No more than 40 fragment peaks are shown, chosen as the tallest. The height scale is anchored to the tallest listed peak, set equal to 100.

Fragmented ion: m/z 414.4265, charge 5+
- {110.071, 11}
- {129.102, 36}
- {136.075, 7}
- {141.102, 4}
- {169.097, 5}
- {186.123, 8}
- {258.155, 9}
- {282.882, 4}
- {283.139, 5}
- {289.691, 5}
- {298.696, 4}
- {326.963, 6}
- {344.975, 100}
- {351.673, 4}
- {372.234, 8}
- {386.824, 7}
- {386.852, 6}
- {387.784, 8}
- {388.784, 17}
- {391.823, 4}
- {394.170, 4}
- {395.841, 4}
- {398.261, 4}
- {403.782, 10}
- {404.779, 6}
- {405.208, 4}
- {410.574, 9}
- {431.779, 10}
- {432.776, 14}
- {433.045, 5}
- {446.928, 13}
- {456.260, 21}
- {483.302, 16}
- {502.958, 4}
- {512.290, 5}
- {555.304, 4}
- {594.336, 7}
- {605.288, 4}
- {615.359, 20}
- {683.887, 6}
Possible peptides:
#1 RTPKIQVYSRHPAENGKS, good
Modified residues: none | Monoisotopic mass: 2067.0974 Da | Mass error: -0.6 ppm | Matched intensity: 30% | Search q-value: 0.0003 | Source protein: Beta-2-microglobulin (B2M, P61769) | Residues: 23-40 | Organism: Homo sapiens | Order not fixed by the main ion series: R1-T2, P3-K4, Q6-R10, N15-S18
Identified fragments: 110.071 [imm. H], 136.075 [imm. Y], 258.155 [b2], 289.691 [b5-H2O^2], 298.696 [b5^2], 351.673 [y7^2], 405.208 [y4], 410.574 [b10^3], 456.260 [b11^3], 483.302 [b4], 512.290 [b13^3], 555.304 [b14^3], 605.288 [y6], 615.359 [b10^2], 683.887 [b11^2]

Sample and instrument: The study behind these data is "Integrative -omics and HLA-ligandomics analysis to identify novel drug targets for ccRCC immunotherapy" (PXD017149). Source species: Homo sapiens. Recorded for this sample: material: tumor tissue; clinical group: clear cell renal cell carcinoma; extract: HLA class II peptides (Tü39 and L243 immunoprecipitation). The peptides were analyzed without enzymatic digestion. Acquired on LTQ Orbitrap with HCD.